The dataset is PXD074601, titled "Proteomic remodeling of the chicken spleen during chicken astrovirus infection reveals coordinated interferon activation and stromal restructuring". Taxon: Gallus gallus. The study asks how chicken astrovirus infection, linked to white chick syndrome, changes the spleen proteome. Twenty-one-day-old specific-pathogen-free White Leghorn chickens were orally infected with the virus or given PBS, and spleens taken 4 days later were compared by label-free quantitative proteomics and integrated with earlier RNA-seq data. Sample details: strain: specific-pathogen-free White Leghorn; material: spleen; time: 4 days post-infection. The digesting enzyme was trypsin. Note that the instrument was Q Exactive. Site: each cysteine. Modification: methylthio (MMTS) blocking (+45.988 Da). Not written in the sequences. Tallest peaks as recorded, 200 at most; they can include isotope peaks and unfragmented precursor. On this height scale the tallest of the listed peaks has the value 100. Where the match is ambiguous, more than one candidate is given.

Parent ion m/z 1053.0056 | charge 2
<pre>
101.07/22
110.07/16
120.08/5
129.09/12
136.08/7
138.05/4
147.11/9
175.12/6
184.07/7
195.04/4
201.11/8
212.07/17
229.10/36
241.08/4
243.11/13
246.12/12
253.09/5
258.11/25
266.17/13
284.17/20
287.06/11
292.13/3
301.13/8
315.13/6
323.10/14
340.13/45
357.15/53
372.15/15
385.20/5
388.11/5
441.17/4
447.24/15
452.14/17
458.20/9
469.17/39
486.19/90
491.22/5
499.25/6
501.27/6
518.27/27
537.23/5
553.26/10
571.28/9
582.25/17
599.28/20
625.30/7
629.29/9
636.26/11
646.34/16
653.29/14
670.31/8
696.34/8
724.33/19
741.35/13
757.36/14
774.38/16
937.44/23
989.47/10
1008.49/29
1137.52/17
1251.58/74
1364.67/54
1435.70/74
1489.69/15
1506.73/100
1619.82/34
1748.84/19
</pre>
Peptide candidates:
1. NNQEIAAINEAYQQAYHK (near certain, 99%)
Monoisotopic mass: 2103.9974 Da | Intensity explained: 84% | Backbone bonds with an ion: 16 of 17 | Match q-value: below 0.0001
Peak assignments: Imm-Q (101.07), Imm-H (110.07), Imm-Y (136.08), y1 (147.11), b2-NH3 (212.07), b2 (229.10), NQ internal (243.11), QE internal (258.11), y2 (284.17), YQ internal (292.13), YH internal (301.13), NEA internal (315.13), b3-NH3 (340.13), b3 (357.15), NQE internal (372.15), y3 (447.24), a4 (458.20), b4-NH3 (469.17), b4 (486.19), AYQQ internal (491.22), y4 (518.27), a5 (571.28), b5-NH3 (582.25), b5 (599.28), y5-NH3 (629.29), y5 (646.34), b6-NH3 (653.29), b6 (670.31), b7-NH3 (724.33), b7 (741.35), y6-NH3 (757.36), y6 (774.38), y7 (937.44), y8 (1008.49), y9 (1137.52), y10 (1251.58), y11 (1364.67), y12 (1435.70), y13-NH3 (1489.69), y13 (1506.73), y14 (1619.82), y15 (1748.84)